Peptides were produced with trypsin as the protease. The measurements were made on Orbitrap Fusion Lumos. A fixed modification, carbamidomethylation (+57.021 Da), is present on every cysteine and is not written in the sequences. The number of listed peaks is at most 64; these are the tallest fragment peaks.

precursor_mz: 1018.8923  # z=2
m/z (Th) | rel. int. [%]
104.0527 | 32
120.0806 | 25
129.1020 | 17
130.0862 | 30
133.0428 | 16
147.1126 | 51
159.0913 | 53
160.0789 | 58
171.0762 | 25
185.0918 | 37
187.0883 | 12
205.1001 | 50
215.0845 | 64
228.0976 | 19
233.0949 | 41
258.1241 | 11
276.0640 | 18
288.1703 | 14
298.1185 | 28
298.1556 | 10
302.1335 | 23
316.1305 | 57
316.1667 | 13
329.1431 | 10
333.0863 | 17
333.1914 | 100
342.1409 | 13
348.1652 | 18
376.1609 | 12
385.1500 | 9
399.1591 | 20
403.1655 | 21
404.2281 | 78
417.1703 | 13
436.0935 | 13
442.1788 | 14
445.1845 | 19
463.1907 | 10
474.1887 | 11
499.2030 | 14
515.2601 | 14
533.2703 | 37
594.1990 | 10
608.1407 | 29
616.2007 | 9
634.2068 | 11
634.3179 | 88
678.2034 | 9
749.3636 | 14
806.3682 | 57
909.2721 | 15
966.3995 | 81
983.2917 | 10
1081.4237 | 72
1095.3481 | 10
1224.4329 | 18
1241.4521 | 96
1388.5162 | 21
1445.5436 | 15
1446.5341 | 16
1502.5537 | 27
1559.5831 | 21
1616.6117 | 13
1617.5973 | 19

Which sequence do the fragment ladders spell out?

The precursor is at m/z 1018.8923, its charge is 2+, and its neutral mass is 2035.770 Da.

y ladder from the C-terminus, baseline water + proton = 19.018:
y1 147.1126: +128.0948 = K
y2 333.1914: +186.0788 = W
y3 404.2281: +71.0367 = A
y4 533.2703: +129.0422 = E
y5 634.3179: +101.0476 = T
y7 806.3682: +172.0503 = a mass that would fit D + G
y8 966.3995: +160.0313 = C(+57.02)
y9 1081.4237: +115.0242 = D
y10 1241.4521: +160.0284 = C(+57.02)
y11 1388.5162: +147.0641 = F
y12 1445.5436: +57.0274 = G
y13 1502.5537: +57.0101 = G
y14 1559.5831: +57.0294 = G
y15 1616.6117: +57.0286 = G
What is left from the last y ion to MH+: 420.17 = a gap that this step does not resolve

What the steps support is {420.17}GGGGFCDC{172.0503}TEAWK; they leave the rest open.

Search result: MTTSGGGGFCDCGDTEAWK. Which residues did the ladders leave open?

Gap 420.17 -> MTTS (420.168)
Gap 172.0503 -> GD (172.048)
The peptide's calculated mass is 2035.771 Da.

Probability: 0.99
Assignments: 104.0527 [Imm-M], 120.0806 [Imm-F], 129.1020 [y1-H2O], 130.0862 [y1-NH3], 133.0428 [Imm-C(cam)], 147.1126 [y1], 159.0913 [Imm-W], 205.1001 [a2], 215.0845 [b2-H2O], 233.0949 [b2], 258.1241 [int AW], 276.0640 [int CD], 302.1335 [int TEA], 316.1305 [b3-H2O], 316.1667 [y2-NH3], 333.0863 [int DCG], 333.1914 [y2], 403.1655 [b4-H2O], 404.2281 [y3], 436.0935 [int CDC], 515.2601 [y4-H2O], 533.2703 [y4], 634.3179 [y5], 806.3682 [y7], 966.3995 [y8], 1081.4237 [y9], 1224.4329 [y10-NH3], 1241.4521 [y10], 1388.5162 [y11], 1445.5436 [y12], 1502.5537 [y13], 1559.5831 [y14], 1616.6117 [y15]